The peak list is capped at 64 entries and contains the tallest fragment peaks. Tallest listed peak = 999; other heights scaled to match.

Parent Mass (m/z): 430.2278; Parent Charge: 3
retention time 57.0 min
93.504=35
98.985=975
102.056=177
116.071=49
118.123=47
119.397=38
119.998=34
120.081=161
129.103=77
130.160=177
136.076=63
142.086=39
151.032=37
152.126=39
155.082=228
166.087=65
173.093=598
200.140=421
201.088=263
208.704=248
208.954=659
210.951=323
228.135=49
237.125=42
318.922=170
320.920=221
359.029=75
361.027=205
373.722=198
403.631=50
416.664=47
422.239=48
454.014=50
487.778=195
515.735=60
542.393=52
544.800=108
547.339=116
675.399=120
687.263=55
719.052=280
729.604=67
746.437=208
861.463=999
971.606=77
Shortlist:
1) AENIDAQLKRM | 0.99
Theoretical neutral mass: 1287.6605 Da | Precursor mass error: +0.8 ppm | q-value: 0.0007 | Neutral mass: 1287.662 Da
Fragment annotation: 102.06: imm(E), 173.09: a(2), 201.09: b(2), 373.72: y(6)++, 487.78: y(8)++, 544.80: y(9)++, 547.34: y(4), 675.40: y(5), 746.44: y(6), 861.46: y(7)

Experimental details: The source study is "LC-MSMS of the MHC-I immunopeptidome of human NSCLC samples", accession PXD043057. Organism: Homo sapiens. Experimental condition: material: lung tumor tissue; clinical group: non-small cell lung carcinoma; extract: MHC class I immunoprecipitation (W6/32), eluted peptides. The peptides were analyzed without enzymatic digestion. Run on orbitrap.